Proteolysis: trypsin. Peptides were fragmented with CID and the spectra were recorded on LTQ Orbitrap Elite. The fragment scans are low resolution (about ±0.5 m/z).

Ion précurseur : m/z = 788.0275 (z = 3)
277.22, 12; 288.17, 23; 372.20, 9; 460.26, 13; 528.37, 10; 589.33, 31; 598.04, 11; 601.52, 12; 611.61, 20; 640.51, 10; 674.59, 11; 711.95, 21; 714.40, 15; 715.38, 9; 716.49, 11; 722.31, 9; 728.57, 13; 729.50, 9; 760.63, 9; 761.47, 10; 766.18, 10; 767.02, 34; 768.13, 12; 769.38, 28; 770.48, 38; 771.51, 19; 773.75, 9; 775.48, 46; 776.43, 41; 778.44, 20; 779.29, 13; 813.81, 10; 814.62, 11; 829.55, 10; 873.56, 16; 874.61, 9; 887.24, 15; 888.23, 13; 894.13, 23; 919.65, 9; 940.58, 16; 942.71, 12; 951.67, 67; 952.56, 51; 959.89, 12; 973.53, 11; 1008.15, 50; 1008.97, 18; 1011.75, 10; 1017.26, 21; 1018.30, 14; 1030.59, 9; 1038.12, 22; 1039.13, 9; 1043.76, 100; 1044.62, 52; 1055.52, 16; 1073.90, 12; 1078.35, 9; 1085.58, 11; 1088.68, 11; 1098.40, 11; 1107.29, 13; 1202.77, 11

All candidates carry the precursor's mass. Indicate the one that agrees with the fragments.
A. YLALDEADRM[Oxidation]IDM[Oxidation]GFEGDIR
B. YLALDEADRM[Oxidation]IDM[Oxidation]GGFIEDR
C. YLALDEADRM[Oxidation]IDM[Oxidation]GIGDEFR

Answer: A
The b and y ion matches total 18 for A, 13 for B and 13 for C.

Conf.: 99%
Peak assignments: 277.22: b2+, 288.17: y2+, 460.26: y4+, 528.37: y9++, 589.33: y5+, 598.04: b10++, 711.95: b12++, 813.81: b14++, 829.55: y14++, 894.13: y15++, 940.58: y8+, 951.67: y16++, 1008.15: y17++, 1038.12: b18++, 1043.76: y18++, 1055.52: y9+, 1085.58: b19-H2O++